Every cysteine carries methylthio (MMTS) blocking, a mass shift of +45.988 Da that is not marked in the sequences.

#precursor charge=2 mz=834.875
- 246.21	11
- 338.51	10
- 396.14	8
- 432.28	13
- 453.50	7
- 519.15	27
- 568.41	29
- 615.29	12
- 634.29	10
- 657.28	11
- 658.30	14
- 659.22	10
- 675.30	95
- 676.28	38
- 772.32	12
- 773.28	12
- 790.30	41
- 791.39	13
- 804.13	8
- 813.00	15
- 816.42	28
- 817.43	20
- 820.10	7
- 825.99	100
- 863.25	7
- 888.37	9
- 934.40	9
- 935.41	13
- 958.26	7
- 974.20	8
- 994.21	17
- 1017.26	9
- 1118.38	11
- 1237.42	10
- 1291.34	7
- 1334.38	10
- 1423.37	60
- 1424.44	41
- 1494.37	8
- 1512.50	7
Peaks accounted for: {"246.21": "y2 +AR", "432.28": "y4 +GE", "675.30": "y6 +SR", "790.30": "y7 +D", "396.14": "y7(2+)", "453.50": "y8(2+) +D", "568.41": "y10(2+) +TE", "994.21": "b9", "1237.42": "b11 +SR", "1423.37": "b13 +GE", "1494.37": "b14 +A", "657.28": "y6-H2O", "658.30": "y6-NH3", "772.32": "y7-H2O", "888.37": "y8-NH3", "1017.26": "y9-NH3", "1118.38": "y10-NH3", "1334.38": "y12-NH3", "825.99": "precursor-H2O(2+)", "676.28": "y6+i", "791.39": "y7+i", "1424.44": "b13+i"}
Candidate: GFISETEDDSRGEAR (0.99)
Elemental formula: C67H105N21O29 | Calculated monoisotopic mass: 1667.7387 Da | Source protein: Class II aldolase/adducin N-terminal domain-containing protein (BEMITA_LOCUS12856, A0A9P0F8T5) | Location: 598-612 | Species: Bemisia tabaci | Stretches of unproven order: G1-E5, T6-E7, S10-R11, G12-E13

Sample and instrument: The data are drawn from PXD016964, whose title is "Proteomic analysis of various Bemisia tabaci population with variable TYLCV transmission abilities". Organism: Bemisia tabaci. Sample details: material: whole adult insects; medium: cotton seedlings. Digest: trypsin. Instrument | LTQ Orbitrap Velos. Fragments were measured at unit resolution, so match them within 0.5 m/z.